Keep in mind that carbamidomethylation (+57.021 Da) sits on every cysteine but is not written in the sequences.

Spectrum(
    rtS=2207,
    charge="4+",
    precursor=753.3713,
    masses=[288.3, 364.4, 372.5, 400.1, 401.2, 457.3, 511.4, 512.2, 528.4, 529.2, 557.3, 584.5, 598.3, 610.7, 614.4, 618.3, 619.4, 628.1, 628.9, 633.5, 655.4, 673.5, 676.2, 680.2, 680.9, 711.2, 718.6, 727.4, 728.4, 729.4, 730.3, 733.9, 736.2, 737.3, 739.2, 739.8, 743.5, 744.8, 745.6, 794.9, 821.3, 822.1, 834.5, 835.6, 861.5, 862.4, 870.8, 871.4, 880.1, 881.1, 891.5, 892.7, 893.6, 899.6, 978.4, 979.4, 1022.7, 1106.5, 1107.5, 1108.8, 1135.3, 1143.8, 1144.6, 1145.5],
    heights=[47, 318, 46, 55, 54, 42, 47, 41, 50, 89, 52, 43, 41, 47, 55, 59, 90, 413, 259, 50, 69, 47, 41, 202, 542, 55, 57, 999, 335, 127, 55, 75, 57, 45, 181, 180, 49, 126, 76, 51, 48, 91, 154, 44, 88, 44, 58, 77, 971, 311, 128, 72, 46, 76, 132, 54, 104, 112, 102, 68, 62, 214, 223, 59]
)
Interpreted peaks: no assignments
Best hit: no confident match
Precursor neutral mass: 3009.456 Da

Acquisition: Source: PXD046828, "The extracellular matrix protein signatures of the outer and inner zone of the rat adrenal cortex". Taxonomy: Rattus norvegicus. Conditions of this sample: strain: Sprague-Dawley; extract: decellularized extracellular matrix; sex: female. The peptides come from proteins digested with trypsin. Precursors were fragmented using CID; instrument: LTQ Orbitrap Velos. Fragment tolerance: 0.5 m/z.